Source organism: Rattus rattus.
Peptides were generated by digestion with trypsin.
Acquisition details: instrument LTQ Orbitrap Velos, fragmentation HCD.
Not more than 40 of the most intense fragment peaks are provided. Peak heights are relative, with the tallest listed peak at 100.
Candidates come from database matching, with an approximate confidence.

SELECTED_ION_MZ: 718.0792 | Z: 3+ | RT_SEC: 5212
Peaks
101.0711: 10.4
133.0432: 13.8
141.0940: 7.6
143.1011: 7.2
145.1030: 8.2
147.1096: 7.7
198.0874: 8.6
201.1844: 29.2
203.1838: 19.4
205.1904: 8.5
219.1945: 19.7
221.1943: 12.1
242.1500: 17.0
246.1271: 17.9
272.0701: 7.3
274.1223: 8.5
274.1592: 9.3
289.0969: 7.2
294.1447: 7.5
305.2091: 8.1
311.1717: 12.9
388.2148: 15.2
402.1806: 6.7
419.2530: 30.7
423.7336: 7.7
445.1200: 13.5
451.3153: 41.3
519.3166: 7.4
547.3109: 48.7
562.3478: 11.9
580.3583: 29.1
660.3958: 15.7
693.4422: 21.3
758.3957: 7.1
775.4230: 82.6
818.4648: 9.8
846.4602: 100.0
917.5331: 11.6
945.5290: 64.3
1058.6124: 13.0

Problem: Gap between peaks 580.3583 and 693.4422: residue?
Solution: Difference 113.0839, in line with leucine or isoleucine (L/I) (residue mass 113.0841).

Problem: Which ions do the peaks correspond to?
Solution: {"immonium Q": 101.0711, "immonium C(cam)": 133.0432, "int. QL": 242.1500, "int. C(cam)L-CO": 246.1271, "int. C(cam)L": 274.1223, "int. QC(cam)": 289.0969, "intact tag": 305.2091, "int. LQC(cam)": 402.1806, "b1": 419.2530, "y1": 451.3153, "a2": 519.3166, "b2": 547.3109, "y2-H2O": 562.3478, "y2": 580.3583, "b3": 660.3958, "y3": 693.4422, "b4-NH3": 758.3957, "b4": 775.4230, "a5": 818.4648, "b5": 846.4602, "a6": 917.5331, "b6": 945.5290, "b7": 1058.6124}

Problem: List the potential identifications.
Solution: (itraq8)-NQLDAVLQC(cam)LLEK(itraq8)
Assignment confidence: 0.99

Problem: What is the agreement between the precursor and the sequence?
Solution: The computed m/z is 718.0800; the error is therefore -1.2 ppm.

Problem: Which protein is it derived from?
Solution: Similar to RIKEN cDNA 1810054G18 (Predicted), isoform CRA_a (Lin37, A6J9Y6, Rattus norvegicus), residues 20 to 32.